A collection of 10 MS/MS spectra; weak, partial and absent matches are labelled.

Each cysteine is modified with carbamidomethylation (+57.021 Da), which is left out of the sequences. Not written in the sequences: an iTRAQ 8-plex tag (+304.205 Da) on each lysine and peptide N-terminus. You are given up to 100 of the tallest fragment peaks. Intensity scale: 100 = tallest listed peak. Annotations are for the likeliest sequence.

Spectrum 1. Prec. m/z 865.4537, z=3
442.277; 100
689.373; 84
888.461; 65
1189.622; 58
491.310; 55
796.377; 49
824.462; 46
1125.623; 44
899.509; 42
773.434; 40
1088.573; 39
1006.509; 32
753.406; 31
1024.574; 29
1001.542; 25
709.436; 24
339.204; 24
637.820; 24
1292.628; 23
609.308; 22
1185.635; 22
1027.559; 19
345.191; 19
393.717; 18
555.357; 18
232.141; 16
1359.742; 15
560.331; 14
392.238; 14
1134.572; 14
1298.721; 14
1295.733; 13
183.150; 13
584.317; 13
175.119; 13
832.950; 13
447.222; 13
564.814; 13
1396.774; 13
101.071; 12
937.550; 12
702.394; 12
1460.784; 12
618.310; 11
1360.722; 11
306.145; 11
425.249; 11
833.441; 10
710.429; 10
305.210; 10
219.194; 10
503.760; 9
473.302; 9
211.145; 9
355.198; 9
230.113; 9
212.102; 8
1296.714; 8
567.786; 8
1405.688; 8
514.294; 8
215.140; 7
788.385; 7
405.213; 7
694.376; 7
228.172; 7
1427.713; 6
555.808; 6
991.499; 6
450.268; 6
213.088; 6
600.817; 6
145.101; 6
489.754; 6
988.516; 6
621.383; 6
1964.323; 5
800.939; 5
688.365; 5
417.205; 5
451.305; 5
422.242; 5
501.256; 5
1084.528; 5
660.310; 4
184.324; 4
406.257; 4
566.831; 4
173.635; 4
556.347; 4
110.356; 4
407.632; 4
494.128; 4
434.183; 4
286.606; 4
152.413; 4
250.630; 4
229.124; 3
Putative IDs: unidentified

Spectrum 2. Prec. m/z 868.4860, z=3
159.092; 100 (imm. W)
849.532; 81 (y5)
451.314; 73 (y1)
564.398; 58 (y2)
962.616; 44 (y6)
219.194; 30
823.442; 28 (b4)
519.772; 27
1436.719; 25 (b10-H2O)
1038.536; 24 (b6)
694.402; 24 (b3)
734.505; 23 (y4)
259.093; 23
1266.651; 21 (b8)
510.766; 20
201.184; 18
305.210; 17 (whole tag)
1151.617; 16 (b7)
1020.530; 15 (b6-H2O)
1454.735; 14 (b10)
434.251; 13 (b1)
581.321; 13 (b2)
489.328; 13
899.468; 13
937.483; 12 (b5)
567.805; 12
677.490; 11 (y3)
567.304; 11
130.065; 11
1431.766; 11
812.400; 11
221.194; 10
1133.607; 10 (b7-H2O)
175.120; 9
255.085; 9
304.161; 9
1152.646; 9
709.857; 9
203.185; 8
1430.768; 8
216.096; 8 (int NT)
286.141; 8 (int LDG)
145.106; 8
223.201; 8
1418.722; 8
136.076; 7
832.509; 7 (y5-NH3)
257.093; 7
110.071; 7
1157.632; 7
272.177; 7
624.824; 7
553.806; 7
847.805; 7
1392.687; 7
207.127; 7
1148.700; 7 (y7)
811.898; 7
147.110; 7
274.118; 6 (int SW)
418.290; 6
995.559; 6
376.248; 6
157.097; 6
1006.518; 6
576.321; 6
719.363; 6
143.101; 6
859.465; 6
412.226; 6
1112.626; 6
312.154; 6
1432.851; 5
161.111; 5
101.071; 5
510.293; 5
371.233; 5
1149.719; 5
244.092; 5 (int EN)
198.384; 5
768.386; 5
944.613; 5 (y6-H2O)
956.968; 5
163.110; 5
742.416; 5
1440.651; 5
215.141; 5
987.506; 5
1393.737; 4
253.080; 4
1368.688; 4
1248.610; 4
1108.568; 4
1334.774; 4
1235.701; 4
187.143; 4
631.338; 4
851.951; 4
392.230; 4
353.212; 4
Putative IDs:
1) EFIENTIDTSWLDGIIK at M+1 | 0.99

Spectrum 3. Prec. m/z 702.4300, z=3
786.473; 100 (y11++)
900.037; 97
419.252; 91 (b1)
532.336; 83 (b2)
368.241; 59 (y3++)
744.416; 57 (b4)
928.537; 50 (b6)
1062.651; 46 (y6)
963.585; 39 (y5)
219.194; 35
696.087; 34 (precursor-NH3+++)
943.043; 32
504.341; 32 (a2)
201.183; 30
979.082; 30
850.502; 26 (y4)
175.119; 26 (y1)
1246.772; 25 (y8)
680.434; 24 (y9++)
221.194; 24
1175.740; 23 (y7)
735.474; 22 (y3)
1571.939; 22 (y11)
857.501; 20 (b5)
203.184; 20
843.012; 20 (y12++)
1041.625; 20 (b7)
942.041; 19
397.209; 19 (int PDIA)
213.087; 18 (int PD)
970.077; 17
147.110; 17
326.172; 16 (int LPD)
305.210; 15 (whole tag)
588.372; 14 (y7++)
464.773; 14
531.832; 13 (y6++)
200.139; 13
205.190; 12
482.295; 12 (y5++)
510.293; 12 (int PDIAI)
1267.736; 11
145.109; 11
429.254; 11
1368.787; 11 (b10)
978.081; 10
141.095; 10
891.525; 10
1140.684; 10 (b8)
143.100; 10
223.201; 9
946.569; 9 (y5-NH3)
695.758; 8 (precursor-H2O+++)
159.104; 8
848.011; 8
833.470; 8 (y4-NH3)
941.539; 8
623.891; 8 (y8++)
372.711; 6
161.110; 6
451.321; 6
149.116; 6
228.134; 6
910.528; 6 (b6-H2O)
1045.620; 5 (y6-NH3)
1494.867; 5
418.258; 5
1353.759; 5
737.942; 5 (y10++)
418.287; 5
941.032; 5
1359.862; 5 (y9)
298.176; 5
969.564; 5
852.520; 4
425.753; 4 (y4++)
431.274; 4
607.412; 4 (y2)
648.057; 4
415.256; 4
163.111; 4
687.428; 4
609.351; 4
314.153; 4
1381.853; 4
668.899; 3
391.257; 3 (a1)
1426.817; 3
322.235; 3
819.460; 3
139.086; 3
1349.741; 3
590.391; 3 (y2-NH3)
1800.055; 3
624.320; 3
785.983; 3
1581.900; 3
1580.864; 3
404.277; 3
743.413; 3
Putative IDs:
1) NLPDIAIVIDQKR at M+2 | 0.99

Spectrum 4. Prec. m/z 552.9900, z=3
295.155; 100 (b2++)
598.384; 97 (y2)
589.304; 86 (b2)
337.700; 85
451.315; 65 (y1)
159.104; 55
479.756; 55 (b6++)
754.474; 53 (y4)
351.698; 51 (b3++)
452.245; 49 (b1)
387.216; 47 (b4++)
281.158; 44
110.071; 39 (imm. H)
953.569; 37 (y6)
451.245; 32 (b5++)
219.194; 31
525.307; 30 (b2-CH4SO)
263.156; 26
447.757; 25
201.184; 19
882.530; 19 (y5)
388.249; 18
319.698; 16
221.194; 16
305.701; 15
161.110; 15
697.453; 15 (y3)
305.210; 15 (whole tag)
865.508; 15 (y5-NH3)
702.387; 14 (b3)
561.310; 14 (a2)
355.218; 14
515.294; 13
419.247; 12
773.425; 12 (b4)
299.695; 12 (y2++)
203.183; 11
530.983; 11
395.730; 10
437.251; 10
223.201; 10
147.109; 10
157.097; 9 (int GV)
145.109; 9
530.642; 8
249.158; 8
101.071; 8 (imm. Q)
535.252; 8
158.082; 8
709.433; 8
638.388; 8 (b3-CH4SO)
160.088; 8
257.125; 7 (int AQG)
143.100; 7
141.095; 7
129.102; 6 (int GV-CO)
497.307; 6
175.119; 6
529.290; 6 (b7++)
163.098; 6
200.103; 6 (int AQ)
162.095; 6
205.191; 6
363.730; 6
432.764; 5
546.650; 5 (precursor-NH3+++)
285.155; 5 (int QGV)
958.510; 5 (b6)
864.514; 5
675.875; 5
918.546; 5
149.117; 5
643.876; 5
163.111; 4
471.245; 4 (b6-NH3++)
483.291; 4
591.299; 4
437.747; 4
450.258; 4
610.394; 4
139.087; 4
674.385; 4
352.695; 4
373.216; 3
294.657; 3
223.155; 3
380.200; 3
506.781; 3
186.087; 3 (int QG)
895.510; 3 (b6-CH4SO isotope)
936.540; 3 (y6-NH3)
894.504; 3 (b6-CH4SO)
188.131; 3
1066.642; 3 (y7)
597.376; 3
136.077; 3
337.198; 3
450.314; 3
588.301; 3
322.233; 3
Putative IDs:
1) M(ox)HIAQGVFK at M+2 | 0.99

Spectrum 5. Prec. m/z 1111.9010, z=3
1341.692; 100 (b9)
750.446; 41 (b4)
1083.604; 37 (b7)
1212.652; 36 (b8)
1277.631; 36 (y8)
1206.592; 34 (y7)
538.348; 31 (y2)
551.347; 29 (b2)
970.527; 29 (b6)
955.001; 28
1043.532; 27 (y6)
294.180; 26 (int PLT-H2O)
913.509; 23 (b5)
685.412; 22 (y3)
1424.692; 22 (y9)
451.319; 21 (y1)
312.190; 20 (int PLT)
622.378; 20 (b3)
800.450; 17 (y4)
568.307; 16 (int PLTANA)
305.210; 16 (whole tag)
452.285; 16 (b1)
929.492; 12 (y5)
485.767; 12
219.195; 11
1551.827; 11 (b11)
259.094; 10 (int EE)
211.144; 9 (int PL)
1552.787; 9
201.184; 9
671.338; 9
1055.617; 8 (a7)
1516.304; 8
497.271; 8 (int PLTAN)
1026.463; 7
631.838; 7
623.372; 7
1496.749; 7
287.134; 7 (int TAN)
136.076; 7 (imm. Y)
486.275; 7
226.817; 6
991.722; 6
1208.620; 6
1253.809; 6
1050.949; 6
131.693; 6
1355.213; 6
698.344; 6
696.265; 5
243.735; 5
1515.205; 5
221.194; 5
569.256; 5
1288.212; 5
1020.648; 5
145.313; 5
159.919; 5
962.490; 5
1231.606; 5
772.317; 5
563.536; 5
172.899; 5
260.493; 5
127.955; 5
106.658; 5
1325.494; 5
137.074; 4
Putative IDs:
1) FVAQYGLEEPLTANAFAYNEDFSK at M+1 | 0.95

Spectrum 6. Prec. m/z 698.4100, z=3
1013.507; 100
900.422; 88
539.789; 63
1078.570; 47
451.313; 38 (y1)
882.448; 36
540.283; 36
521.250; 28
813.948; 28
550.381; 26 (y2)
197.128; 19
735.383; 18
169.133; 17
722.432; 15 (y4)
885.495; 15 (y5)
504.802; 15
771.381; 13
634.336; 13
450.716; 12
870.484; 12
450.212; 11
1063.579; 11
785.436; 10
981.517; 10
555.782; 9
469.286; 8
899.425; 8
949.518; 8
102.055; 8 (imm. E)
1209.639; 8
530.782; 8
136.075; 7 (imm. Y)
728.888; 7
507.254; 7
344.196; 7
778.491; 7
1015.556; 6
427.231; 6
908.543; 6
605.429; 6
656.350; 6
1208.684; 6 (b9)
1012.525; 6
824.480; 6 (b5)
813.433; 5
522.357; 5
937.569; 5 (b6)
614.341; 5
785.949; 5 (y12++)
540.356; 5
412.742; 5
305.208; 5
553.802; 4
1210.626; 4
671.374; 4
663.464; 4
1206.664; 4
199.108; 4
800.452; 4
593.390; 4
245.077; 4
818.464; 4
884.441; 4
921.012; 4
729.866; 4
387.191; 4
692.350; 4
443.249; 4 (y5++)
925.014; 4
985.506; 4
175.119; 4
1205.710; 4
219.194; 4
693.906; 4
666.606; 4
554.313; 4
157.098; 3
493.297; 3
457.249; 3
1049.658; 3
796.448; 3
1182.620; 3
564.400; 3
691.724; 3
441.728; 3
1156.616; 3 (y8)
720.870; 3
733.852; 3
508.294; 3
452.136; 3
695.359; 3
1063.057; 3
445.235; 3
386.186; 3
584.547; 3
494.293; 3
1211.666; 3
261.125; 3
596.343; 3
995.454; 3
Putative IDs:
1) AFSTLIAAEYN(deam)GVK | 0.30

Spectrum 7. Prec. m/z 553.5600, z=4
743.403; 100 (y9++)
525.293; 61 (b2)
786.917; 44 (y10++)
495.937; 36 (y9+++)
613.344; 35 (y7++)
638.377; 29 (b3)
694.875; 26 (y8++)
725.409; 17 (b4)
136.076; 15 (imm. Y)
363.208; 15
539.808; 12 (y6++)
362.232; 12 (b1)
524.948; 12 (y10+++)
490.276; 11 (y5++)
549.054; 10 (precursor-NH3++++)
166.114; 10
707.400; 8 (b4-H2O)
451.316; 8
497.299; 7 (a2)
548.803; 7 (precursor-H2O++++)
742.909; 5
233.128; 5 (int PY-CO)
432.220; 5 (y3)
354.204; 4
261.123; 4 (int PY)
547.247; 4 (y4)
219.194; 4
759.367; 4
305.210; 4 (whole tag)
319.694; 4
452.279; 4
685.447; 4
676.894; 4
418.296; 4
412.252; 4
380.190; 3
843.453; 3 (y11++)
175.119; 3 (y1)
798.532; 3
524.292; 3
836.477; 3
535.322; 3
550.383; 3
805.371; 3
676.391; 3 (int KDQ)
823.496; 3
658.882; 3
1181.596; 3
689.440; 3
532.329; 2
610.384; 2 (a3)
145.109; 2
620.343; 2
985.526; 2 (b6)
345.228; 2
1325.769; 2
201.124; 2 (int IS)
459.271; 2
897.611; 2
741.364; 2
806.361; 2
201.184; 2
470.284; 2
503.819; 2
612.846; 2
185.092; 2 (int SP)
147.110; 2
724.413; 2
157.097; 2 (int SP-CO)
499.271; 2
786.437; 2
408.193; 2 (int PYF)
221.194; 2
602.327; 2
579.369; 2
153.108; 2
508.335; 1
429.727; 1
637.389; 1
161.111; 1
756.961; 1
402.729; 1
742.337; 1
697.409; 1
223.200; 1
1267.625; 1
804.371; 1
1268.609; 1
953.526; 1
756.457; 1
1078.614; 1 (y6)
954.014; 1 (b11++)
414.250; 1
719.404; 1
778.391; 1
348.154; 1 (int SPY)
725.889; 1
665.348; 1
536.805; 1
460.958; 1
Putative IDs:
1) GYISPYFVKDQER at M+1 | 0.99

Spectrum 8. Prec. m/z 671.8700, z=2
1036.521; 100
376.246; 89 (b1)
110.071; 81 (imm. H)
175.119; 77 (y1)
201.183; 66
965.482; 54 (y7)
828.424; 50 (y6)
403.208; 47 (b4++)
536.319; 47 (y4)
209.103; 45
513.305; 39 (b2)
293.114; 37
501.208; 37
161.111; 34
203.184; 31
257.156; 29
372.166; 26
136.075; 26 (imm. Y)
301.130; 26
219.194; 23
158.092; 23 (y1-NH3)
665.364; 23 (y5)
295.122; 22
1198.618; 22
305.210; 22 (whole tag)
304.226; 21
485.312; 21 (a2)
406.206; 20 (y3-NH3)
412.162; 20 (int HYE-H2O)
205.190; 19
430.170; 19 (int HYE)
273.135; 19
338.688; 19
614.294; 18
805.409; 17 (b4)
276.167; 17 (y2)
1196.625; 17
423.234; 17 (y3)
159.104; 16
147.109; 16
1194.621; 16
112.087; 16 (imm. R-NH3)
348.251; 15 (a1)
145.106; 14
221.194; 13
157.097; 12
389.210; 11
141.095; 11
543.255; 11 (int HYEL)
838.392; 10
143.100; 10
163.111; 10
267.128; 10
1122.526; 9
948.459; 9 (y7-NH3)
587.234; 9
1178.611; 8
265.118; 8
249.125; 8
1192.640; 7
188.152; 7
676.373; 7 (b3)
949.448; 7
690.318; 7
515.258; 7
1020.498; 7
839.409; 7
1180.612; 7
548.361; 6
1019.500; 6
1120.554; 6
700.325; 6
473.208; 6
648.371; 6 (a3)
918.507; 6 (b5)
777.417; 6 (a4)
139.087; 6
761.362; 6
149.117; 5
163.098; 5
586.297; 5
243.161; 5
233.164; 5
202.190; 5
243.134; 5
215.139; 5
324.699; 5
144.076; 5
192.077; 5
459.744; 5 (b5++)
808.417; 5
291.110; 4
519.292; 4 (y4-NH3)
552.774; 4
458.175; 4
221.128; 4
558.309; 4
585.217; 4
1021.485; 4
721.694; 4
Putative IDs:
1) AHYELFTR at M+2 | 0.99

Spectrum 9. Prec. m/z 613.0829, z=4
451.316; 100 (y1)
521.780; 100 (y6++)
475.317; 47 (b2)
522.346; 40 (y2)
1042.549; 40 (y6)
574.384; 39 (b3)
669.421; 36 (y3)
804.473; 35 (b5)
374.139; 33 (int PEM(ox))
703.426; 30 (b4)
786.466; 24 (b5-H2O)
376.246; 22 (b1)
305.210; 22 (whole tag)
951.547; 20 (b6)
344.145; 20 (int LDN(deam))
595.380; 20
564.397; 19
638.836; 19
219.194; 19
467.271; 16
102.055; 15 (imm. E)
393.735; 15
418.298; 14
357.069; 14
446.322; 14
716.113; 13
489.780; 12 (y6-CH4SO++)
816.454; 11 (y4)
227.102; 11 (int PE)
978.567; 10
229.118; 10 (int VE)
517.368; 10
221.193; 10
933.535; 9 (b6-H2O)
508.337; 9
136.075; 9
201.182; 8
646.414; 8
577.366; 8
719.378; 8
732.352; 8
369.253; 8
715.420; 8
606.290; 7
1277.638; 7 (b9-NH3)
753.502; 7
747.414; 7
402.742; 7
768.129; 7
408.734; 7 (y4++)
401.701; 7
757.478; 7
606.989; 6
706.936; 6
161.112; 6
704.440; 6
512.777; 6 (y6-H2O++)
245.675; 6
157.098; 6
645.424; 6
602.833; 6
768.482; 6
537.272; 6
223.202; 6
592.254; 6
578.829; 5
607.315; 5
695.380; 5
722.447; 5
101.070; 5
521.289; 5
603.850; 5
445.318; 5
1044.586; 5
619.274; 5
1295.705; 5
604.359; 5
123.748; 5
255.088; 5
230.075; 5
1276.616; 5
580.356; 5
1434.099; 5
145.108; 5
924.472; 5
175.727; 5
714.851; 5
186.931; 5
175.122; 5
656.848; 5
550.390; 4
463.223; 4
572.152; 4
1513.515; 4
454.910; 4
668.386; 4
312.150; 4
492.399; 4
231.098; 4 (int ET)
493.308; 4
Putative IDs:
1) AVVETFLDN(deam)LPEM(ox)FAK | 0.65
2) AVVETFLDNLPEM(ox)FAK at M+1 | 0.25

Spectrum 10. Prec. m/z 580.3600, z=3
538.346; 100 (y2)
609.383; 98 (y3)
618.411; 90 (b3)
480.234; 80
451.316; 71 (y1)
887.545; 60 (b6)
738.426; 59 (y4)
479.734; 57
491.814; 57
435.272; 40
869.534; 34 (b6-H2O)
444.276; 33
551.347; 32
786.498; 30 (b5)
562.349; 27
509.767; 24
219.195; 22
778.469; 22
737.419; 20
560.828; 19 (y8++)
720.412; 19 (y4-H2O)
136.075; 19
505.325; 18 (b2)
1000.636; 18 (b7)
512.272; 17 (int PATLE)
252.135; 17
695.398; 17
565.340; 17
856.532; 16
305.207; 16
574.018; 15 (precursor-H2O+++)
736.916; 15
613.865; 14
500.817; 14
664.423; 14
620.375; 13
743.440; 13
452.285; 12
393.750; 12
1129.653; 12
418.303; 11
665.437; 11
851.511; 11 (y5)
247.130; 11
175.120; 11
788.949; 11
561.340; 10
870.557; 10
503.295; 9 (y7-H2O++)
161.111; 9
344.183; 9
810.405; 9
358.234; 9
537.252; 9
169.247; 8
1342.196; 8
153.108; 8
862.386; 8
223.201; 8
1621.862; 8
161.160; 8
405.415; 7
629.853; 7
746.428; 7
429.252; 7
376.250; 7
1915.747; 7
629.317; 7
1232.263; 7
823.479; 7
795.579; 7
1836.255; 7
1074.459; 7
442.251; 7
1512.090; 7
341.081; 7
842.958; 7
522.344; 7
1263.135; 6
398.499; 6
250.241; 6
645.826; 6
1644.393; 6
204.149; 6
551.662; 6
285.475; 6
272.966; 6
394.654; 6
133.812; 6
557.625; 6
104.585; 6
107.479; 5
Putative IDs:
1) SLLPATLEASK at M+1 | 0.99

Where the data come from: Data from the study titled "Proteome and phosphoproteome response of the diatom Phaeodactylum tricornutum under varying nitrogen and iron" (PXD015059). The sample analysed here came from Phaeodactylum tricornutum. The protein sample was treated with trypsin for digestion. Measured on LTQ Orbitrap Velos.